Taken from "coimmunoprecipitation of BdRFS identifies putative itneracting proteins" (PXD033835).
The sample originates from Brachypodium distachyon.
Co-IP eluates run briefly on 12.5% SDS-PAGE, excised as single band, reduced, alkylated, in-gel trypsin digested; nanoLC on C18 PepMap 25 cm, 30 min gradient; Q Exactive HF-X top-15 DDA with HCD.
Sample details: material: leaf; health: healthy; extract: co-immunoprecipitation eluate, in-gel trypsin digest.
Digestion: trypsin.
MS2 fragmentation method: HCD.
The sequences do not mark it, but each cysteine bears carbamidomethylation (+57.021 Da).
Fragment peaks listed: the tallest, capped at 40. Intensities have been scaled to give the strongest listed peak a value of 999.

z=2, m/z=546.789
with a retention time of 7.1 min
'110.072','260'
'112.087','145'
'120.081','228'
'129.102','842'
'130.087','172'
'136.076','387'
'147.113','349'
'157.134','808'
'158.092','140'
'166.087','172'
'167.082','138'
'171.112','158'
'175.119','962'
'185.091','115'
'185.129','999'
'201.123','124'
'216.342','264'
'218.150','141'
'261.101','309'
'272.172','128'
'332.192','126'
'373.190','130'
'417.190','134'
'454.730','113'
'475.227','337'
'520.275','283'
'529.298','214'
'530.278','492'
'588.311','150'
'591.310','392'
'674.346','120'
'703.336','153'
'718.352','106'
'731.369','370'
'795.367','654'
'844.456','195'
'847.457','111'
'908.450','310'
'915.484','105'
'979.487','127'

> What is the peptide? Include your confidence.
IALGM(ox)ASTGGAK
Posterior probability: 99%
Close rivals: n/a

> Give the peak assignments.
m/z 147.113: y1
m/z 218.150: y2
m/z 332.192: y4
m/z 520.275: y6
m/z 591.310: y7
m/z 795.367: y9
m/z 908.450: y10
m/z 454.730: y10^2+
m/z 979.487: y11
m/z 185.129: b2
m/z 129.102: y1-H2O
m/z 130.087: y1-NH3
m/z 201.123: y2-NH3
m/z 674.346: y8-CH4SO
m/z 731.369: y9-CH4SO
m/z 844.456: y10-CH4SO
m/z 915.484: y11-CH4SO
m/z 157.134: a2
m/z 171.112: internal LG

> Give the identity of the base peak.
The m/z 185.129 peak is b2, meaning the first 2 residues (IA), charge 1+.

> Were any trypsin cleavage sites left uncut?
The peptide contains none.

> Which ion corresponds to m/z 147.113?
At m/z 147.113: y1, corresponding to the last residue (K), charge 1+.